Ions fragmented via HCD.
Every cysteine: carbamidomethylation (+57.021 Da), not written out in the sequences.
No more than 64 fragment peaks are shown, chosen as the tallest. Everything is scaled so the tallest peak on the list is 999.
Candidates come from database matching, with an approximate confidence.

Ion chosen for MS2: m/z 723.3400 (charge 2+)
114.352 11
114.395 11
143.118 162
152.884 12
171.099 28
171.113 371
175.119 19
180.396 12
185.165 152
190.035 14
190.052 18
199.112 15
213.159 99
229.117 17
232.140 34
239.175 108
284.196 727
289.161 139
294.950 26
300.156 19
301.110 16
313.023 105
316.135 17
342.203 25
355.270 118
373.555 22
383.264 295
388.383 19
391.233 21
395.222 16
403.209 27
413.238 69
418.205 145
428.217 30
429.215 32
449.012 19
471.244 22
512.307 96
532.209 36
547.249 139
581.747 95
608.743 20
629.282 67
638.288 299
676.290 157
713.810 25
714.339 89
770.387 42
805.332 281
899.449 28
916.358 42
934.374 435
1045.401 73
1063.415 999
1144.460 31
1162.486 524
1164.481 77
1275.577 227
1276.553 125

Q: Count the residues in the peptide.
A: 13 residues long.

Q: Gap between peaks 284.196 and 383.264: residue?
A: Observed difference: 99.068. Matching residue: valine (V). Residue mass: 99.068.

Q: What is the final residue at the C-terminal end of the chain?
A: R, that is, arginine.

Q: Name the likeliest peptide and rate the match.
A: AVLVEEEEEEGGR
Probability: 99%

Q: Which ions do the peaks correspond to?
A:
m/z 143.118: a2
m/z 171.113: b2
m/z 175.119: y1
m/z 185.165: internal VL-CO
m/z 213.159: internal VL
m/z 229.117: internal VE
m/z 232.140: y2
m/z 284.196: b3
m/z 289.161: y3
m/z 342.203: internal LVE
m/z 355.270: a4
m/z 383.264: b4
m/z 418.205: y4
m/z 471.244: internal LVEE
m/z 512.307: b5
m/z 532.209: y9++
m/z 547.249: y5
m/z 581.747: y10++
m/z 629.282: y11-H2O++
m/z 638.288: y11++
m/z 676.290: y6
m/z 714.339: parent-H2O++
m/z 770.387: b7
m/z 805.332: y7
m/z 916.358: y8-H2O
m/z 934.374: y8
m/z 1045.401: y9-H2O
m/z 1063.415: y9
m/z 1162.486: y10
m/z 1275.577: y11

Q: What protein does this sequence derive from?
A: E3 ubiquitin-protein ligase TRIM33 (TRIM33, Q9UPN9), residues 40 to 52.

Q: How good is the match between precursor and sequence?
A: Referenced to the computed m/z of 723.3414, the error is -1.9 ppm.

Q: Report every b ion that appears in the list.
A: b2, b3, b4, b5 and b7.